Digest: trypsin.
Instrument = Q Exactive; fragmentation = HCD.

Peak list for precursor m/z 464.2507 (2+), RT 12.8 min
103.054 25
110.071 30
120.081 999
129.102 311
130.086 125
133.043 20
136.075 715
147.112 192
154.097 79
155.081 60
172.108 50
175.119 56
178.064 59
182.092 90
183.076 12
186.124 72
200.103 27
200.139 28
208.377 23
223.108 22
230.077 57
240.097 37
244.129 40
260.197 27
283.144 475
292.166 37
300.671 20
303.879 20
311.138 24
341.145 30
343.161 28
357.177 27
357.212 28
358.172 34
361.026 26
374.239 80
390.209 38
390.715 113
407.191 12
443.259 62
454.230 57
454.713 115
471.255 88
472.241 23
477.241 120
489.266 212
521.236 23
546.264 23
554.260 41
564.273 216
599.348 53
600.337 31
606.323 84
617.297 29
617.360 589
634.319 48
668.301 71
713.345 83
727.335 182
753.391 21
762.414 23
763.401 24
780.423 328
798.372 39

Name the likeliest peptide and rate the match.
FYKDNIK
How sure: 99%

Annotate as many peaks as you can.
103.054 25 unknown
110.071 30 unknown
120.081 999 immonium F
129.102 311 y(1)-18
130.086 125 y(1)-17
133.043 20 unknown
136.075 715 immonium Y
147.112 192 y(1)
154.097 79 unknown
155.081 60 unknown
172.108 50 unknown
175.119 56 unknown
178.064 59 unknown
182.092 90 unknown
183.076 12 unknown
186.124 72 unknown
200.103 27 unknown
200.139 28 unknown
208.377 23 unknown
223.108 22 unknown
230.077 57 internal DN
240.097 37 unknown
244.129 40 internal KD
260.197 27 y(2)
283.144 475 a(2)
292.166 37 internal YK
300.671 20 y(5)-17^2+
303.879 20 unknown
311.138 24 b(2)
341.145 30 unknown
343.161 28 internal DNI
357.177 27 unknown
357.212 28 y(3)-17
358.172 34 internal KDN
361.026 26 unknown
374.239 80 y(3)
390.209 38 unknown
390.715 113 y(6)^2+
407.191 12 internal YKD
443.259 62 unknown
454.230 57 unknown
454.713 115 unknown
471.255 88 y(4)-18
472.241 23 y(4)-17
477.241 120 unknown
489.266 212 y(4)
521.236 23 internal YKDN
546.264 23 unknown
554.260 41 b(4)
564.273 216 unknown
599.348 53 y(5)-18
600.337 31 y(5)-17
606.323 84 unknown
617.297 29 unknown
617.360 589 y(5)
634.319 48 unknown
668.301 71 b(5)
713.345 83 unknown
727.335 182 unknown
753.391 21 unknown
762.414 23 y(6)-18
763.401 24 y(6)-17
780.423 328 y(6)
798.372 39 unknown

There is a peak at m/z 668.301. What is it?
Peak at m/z 668.301, assigned b(5): the first 5 residues (FYKDN), charge 1+.

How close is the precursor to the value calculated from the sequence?
Theoretical m/z 464.2504; mass error +0.7 ppm.